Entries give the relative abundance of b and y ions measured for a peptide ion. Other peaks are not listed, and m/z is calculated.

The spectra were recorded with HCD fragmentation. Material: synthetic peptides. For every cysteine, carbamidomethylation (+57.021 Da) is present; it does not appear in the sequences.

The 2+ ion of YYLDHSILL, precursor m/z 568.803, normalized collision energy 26
132.102;52 (y(1))
245.186;51 (y(2))
327.134;18 (b(2))
390.172;7 (b(6)^2+)
446.714;8 (b(7)^2+)
503.256;10 (b(8)^2+)
582.361;4 (y(5))
692.304;7 (b(5))
697.388;8 (y(6))
779.336;23 (b(6))
810.472;41 (y(7))
892.420;100 (b(7))
973.535;14 (y(8))
1005.504;77 (b(8))

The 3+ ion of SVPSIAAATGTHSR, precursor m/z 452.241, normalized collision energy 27
187.108;33 (b(2))
200.109;6 (y(3)^2+)
262.151;8 (y(2))
279.143;6 (y(5)^2+)
329.667;14 (y(6)^2+)
365.186;11 (y(7)^2+)
399.210;11 (y(3))
400.704;19 (y(8)^2+)
436.223;42 (y(9)^2+)
492.765;33 (y(10)^2+)
500.258;8 (y(4))
536.281;42 (y(11)^2+)
557.279;31 (y(5))
584.807;100 (y(12)^2+)
658.327;33 (y(6))
729.364;39 (y(7))
800.401;39 (y(8))
871.438;39 (y(9))
984.522;6 (y(10))
1071.554;6 (y(11))

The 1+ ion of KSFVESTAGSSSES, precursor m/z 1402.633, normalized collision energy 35
216.134;13 (b(2))
322.124;5 (y(3))
363.203;21 (b(3))
409.157;5 (y(4))
462.271;53 (b(4))
496.189;6 (y(5))
553.210;16 (y(6))
591.314;100 (b(5))
624.247;22 (y(7))
678.346;65 (b(6))
725.295;12 (y(8))
779.393;66 (b(7))
812.327;13 (y(9))
850.430;100 (b(8))
907.452;40 (b(9))
941.369;9 (y(10))
994.484;49 (b(10))
1081.516;24 (b(11))
1168.548;14 (b(12))
1297.591;27 (b(13))